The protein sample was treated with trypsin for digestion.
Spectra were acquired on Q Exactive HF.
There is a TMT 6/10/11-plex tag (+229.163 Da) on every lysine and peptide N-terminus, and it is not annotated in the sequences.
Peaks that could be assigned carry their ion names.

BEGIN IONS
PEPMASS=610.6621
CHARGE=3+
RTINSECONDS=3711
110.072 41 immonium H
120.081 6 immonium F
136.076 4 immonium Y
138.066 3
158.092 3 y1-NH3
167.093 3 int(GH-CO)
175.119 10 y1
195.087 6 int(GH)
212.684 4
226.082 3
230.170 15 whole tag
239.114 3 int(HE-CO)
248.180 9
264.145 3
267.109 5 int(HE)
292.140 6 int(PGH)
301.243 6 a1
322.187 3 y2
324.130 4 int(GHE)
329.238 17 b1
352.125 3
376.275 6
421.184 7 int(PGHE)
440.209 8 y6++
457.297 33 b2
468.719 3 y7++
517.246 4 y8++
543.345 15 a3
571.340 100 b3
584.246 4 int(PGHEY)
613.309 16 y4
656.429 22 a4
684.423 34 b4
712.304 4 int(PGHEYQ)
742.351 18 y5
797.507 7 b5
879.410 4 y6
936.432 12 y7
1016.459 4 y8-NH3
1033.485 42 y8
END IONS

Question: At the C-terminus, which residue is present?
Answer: Arginine, i.e. R.

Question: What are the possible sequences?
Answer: VQNLLPGHEYQFR
Posterior probability: 99%

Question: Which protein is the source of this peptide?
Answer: Titin (TTN, A0A5F5PKC5), residues 19347 to 19359.